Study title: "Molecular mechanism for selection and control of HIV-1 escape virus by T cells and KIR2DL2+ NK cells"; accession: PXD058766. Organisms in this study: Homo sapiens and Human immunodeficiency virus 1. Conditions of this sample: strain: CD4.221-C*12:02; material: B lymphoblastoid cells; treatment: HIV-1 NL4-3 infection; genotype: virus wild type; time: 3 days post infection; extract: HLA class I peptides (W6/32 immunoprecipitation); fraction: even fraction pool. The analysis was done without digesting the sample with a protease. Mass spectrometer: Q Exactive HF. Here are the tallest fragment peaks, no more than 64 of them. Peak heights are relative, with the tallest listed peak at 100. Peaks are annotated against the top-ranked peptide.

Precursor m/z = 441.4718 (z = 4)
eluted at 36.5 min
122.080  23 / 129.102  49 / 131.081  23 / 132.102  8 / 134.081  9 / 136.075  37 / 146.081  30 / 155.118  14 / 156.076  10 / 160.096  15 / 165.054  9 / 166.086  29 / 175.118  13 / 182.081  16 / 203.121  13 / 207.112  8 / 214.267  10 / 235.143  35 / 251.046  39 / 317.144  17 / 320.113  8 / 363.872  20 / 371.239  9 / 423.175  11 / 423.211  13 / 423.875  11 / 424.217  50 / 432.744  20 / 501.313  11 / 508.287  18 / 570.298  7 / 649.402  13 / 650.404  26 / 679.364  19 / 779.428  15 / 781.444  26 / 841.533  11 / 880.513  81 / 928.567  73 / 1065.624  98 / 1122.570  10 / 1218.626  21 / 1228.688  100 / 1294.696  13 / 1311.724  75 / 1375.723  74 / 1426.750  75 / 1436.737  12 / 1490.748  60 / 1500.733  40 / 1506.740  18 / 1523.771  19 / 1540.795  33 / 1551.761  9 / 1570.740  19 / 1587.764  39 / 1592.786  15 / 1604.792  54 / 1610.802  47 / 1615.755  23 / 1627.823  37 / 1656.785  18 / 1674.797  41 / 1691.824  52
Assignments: y1+ (175.118) | y4+ (501.313) | y7+ (841.533) | y8+ (928.567) | y9+ (1065.624) | y10+ (1228.688) | y11+ (1375.723) | y12+ (1490.748) | y13+ (1604.792) | y14+ (1691.824) | y11-CH4SO+ (1311.724) | y11-H2O++ (679.364) | y12-CH4SO+ (1426.750) | y13-CH4SO+ (1540.795) | y13-NH3+ (1587.764) | y14-CH4SO+ (1627.823) | y14-NH3+ (1674.797) | b14-H2O+ (1570.740) | a2+ (131.081) | imm Y (136.075)
Assignment: ASNDM[Oxidation]YHSRALQVVR (99%)
Molecular formula: C73H119N25O24S; Precursor error: +0.0 ppm; Matched intensity: 51%; Cleavages seen: 10 of 14; From protein: Cystatin-C (CST3, P01034); Position in protein: 63-77; Organism: Homo sapiens